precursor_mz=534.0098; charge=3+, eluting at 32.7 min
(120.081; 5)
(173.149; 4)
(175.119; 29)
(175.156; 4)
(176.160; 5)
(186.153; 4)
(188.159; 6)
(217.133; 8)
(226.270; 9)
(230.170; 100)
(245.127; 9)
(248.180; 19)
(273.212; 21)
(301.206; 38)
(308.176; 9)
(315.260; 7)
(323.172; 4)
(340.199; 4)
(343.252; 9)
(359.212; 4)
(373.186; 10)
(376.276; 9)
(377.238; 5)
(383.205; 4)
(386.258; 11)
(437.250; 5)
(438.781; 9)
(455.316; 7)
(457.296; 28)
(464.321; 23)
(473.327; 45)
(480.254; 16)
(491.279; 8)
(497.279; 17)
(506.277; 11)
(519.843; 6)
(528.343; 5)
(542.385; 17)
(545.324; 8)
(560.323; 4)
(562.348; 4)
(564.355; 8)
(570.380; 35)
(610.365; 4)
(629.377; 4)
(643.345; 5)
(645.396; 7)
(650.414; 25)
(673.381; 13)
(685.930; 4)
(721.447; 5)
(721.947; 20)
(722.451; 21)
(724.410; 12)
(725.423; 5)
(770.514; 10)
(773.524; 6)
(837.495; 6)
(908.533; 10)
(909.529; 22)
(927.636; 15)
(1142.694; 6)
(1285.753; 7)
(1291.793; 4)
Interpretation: [TMT6plex]-APFQPK[TMT6plex]PK[TMT6plex], very strong
PTMs: a TMT 6/10/11-plex tag on the N-terminus, a TMT 6/10/11-plex tag on K6 and a TMT 6/10/11-plex tag on K8
Chemical formula: C68[13C]12H129N14[15N]3O16
Theoretical neutral mass: 1599.0117 Da
Share of listed intensity explained: 42%
Bond coverage: 5 of 7
Protein's organism: Homo sapiens
Precursor neutral mass: 1599.008 Da
Residues whose order the peaks leave open: P2-F3, P5-K6
Marked peaks:
(120.081; 5) <immonium F>
(173.149; 4) <unknown>
(175.119; 29) <unknown>
(175.156; 4) <unknown>
(176.160; 5) <unknown>
(186.153; 4) <unknown>
(188.159; 6) <unknown>
(217.133; 8) <unknown>
(226.270; 9) <unknown>
(230.170; 100) <cleaved tag>
(245.127; 9) <unknown>
(248.180; 19) <unknown>
(273.212; 21) <a1>
(301.206; 38) <b1>
(308.176; 9) <unknown>
(315.260; 7) <unknown>
(323.172; 4) <unknown>
(340.199; 4) <unknown>
(343.252; 9) <unknown>
(359.212; 4) <unknown>
(373.186; 10) <PFQ internal>
(376.276; 9) <y1>
(377.238; 5) <unknown>
(383.205; 4) <unknown>
(386.258; 11) <unknown>
(437.250; 5) <unknown>
(438.781; 9) <unknown>
(455.316; 7) <y2-H2O>
(457.296; 28) <unknown>
(464.321; 23) <y4++>
(473.327; 45) <y2>
(480.254; 16) <unknown>
(491.279; 8) <unknown>
(497.279; 17) <unknown>
(506.277; 11) <unknown>
(519.843; 6) <y5-NH3++>
(528.343; 5) <y5++>
(542.385; 17) <unknown>
(545.324; 8) <b3>
(560.323; 4) <unknown>
(562.348; 4) <unknown>
(564.355; 8) <b6++>
(570.380; 35) <unknown>
(610.365; 4) <unknown>
(629.377; 4) <unknown>
(643.345; 5) <unknown>
(645.396; 7) <unknown>
(650.414; 25) <y7++>
(673.381; 13) <b4>
(685.930; 4) <unknown>
(721.447; 5) <unknown>
(721.947; 20) <unknown>
(722.451; 21) <unknown>
(724.410; 12) <unknown>
(725.423; 5) <unknown>
(770.514; 10) <unknown>
(773.524; 6) <unknown>
(837.495; 6) <unknown>
(908.533; 10) <unknown>
(909.529; 22) <unknown>
(927.636; 15) <y4>
(1142.694; 6) <unknown>
(1285.753; 7) <unknown>
(1291.793; 4) <unknown>

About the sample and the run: organism=Homo sapiens. The sample: strain: SaOS-2; material: osteosarcoma cells; tmt mix: MST4 overexpression and empty vector control, three replicates each. Proteins were proteolysed with trypsin. Spectra were recorded on Orbitrap Fusion using HCD fragmentation.